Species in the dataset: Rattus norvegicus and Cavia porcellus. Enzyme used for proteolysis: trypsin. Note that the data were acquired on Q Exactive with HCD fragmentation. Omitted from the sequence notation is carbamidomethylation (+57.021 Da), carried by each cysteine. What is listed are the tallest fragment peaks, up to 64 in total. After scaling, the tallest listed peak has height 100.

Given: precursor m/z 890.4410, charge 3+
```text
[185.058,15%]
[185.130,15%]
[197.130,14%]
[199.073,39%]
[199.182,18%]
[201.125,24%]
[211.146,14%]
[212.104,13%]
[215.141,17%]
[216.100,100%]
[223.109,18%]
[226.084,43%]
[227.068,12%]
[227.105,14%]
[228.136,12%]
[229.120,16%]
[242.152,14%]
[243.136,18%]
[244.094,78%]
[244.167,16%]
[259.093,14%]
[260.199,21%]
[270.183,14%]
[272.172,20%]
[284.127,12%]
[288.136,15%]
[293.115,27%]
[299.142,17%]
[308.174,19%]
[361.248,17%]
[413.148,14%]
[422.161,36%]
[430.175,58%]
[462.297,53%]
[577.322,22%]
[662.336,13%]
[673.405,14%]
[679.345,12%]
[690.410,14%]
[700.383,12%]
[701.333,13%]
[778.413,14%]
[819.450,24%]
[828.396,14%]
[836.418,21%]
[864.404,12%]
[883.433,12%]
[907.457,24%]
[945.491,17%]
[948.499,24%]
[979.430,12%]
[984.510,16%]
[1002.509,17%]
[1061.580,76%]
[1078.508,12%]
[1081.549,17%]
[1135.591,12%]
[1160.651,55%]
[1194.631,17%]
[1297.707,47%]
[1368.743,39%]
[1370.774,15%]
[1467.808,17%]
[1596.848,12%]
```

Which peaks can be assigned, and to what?
260.199 = y(2) +IK, 361.248 = y(3) +T, 462.297 = y(4) +T, 577.322 = y(5) +D, 690.410 = y(6) +L, 819.450 = y(7) +E, 948.499 = y(8) +E, 1061.580 = y(9) +L, 1160.651 = y(10) +V, 1297.707 = y(11) +H, 1368.743 = y(12) +A, 1467.808 = y(13) +V, 1596.848 = y(14) +E, 244.094 = b(2) +NE, 430.175 = b(3) +W, 226.084 = b(2)-H2O, 227.068 = b(2)-NH3, 413.148 = b(3)-NH3, 216.100 = a(2), 197.130 = int(TI-H2O), 201.125 = int(EV-CO), 215.141 = int(TI), 229.120 = int(EV), 243.136 = int(LE), 259.093 = int(EE), 288.136 = int(WT), 293.115 = int(YE), 308.174 = int(VAH), 422.161 = int(YEE)

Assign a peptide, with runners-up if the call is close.
NEWTSYYEEVAHVLEELDTTIK, probability 99%

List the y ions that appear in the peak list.
y2, y3, y4, y5, y6, y7, y8, y9, y10, y11, y12, y13 and y14.

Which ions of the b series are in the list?
b2 and b3.

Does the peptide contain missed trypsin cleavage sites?
Count: 0.

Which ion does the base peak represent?
Peak at m/z 216.100, assigned a(2): the first 2 residues (NE), charge 1+, minus CO.